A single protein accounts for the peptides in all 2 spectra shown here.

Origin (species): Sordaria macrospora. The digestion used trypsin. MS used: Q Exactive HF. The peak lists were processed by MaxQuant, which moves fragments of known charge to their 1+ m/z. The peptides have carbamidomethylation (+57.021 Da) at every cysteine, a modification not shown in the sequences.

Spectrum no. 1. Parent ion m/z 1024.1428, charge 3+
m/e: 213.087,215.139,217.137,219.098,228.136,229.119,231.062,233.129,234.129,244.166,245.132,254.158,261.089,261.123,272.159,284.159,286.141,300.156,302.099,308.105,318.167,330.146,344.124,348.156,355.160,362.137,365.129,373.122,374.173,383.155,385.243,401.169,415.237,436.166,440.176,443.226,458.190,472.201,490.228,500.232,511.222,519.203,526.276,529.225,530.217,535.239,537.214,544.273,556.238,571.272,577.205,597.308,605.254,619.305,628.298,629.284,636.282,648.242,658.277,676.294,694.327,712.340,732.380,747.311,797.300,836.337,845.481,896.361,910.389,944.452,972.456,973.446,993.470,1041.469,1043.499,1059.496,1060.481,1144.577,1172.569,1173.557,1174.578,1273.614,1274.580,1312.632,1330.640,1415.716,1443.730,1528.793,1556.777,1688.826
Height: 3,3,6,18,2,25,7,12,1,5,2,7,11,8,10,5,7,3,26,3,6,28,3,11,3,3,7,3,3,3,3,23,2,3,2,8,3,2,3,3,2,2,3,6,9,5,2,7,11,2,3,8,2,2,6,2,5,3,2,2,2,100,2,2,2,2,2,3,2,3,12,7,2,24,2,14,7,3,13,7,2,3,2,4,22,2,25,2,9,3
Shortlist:
1. RPASNADPYSITGIIMETCFGAVDDAVEA [confident]
Ions assigned:
- 213.087: DP internal
- 215.139: IT internal
- 217.137: IM-CO internal
- 219.098: y2
- 228.136: GAV internal
- 229.119: VE internal
- 231.062: DD internal
- 233.129: PY-CO internal
- 245.132: IM internal
- 254.158: b2
- 261.089: ME internal
- 261.123: PY internal
- 272.159: ITG internal
- 286.141: AVD internal
- 300.156: y3-H2O
- 302.099: DDA internal
- 308.105: CF internal
- 318.167: y3
- 348.156: b7-NH3^2
- 362.137: MET internal
- 365.129: CFG internal
- 374.173: IME internal
- 385.243: ITGI internal
- 401.169: AVDD internal
- 415.237: GIIM internal
- 436.166: CFGA internal
- 526.276: b5
- 556.238: PASNAD internal
- 597.308: b6
- 628.298: b12-H2O^2
- 694.327: b7-H2O
- 712.340: b7
- 972.456: b9
- 993.470: y10
- 1041.469: b10-H2O
- 1059.496: b10
- 1144.577: a11
- 1172.569: b11
- 1273.614: b12
- 1312.632: b13-H2O
- 1330.640: b13
- 1443.730: b14

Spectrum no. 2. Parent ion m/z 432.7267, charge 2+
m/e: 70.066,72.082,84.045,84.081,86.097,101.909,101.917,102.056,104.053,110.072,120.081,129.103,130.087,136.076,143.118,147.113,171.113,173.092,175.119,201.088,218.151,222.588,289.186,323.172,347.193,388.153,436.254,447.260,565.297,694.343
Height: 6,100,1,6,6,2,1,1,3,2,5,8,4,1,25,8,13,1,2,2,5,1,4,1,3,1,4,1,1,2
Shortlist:
1. VAEEFAAK [confident]
Ions assigned:
- 72.082: imm V
- 84.045: imm E-H2O
- 84.081: imm K-NH3
- 102.056: imm E
- 120.081: imm F
- 129.103: y1-H2O
- 130.087: y1-NH3
- 143.118: a2
- 147.113: y1
- 171.113: b2
- 173.092: AE-CO internal
- 201.088: AE internal
- 218.151: y2
- 289.186: y3
- 436.254: y4
- 565.297: y5
- 694.343: y6

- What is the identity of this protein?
  Glutamine synthetase (SMACR_09041, A0A8S8ZJC2).

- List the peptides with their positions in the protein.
  VAEEFAAK (231-238), RPASNADPYSITGIIMETCFGAVDDAVEA (340-368).

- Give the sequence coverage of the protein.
  Coverage 10% (37/368 residues).